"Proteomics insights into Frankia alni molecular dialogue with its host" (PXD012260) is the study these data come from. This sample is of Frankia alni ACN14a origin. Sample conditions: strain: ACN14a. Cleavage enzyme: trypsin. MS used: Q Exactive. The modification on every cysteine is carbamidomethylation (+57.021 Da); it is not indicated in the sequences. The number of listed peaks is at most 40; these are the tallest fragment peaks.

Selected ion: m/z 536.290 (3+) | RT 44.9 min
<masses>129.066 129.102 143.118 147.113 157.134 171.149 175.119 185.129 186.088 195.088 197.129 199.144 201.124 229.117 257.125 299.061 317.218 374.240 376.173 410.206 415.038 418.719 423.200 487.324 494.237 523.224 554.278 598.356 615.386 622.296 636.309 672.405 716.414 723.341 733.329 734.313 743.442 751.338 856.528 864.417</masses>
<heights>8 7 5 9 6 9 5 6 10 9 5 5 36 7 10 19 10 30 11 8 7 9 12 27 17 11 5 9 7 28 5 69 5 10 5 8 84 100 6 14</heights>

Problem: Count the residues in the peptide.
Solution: Length: 16 residues.

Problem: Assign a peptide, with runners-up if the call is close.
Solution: DLGHAQEIAGQLGGLK (almost certain, 99%)

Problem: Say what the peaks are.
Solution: 129.066: internal AG | 129.102: y1-18 | 147.113: y1 | 157.134: internal IA-28 | 185.129: internal IA | 186.088: internal GQ | 195.088: internal GH | 201.124: a2 | 229.117: b2 | 257.125: internal AGQ | 317.218: y3 | 374.240: y4 | 376.173: b7^2 | 423.200: b4 | 487.324: y5 | 494.237: b5 | 598.356: y6-17 | 615.386: y6 | 622.296: b6 | 672.405: y7 | 723.341: a7 | 733.329: b7-18 | 734.313: b7-17 | 743.442: y8 | 751.338: b7 | 856.528: y9 | 864.417: b8

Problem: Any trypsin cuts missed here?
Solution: The peptide contains none.